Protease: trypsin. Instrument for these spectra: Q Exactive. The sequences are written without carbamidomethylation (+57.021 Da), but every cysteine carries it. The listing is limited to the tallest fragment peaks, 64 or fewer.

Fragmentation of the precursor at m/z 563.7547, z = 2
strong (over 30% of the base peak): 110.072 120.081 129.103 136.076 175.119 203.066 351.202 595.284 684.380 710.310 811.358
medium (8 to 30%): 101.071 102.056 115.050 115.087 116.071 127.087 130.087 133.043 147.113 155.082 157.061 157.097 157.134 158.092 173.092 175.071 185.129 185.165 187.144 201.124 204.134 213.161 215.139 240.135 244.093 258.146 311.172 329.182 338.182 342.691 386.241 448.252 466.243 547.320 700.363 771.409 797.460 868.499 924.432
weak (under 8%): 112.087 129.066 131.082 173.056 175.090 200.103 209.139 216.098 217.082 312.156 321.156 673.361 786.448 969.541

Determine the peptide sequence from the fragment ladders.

The neutral mass is 1125.495 Da for the 2+ precursor at m/z 563.7547.

The y series goes from the C-terminus, and its starting value is water plus a proton (19.018):
y1 175.119: +156.101 = R
y2 338.182: +163.063 = Y
y3 466.243: +128.061 = Q
y4 595.284: +129.041 = E
y5 710.310: +115.026 = D
y6 811.358: +101.048 = T
Intact peptide (MH+) less the final y ion: 315.14 = unidentified residues

That gives (315.14 Da)TDEQYR; these steps do not settle the rest.

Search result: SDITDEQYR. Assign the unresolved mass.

The gap of 315.14 is SDI, calculated 315.143.
Peptide mass: 1125.494 Da (calculated).

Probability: 99%
Annotation:
- 101.071: Imm-Q
- 102.056: Imm-E
- 112.087: Imm-R-NH3
- 136.076: Imm-Y
- 158.092: y1-NH3
- 175.071: a2
- 175.119: y1
- 203.066: b2
- 321.156: y2-NH3
- 338.182: y2
- 466.243: y3
- 595.284: y4
- 710.310: y5
- 811.358: y6
Likely also present: GVTALHVTTAR/2 at m/z 563.32, with b2 157.097, b3 258.146, b4 329.182, y4 448.252, y5 547.320, y6 684.380, y7 797.460, y8 868.499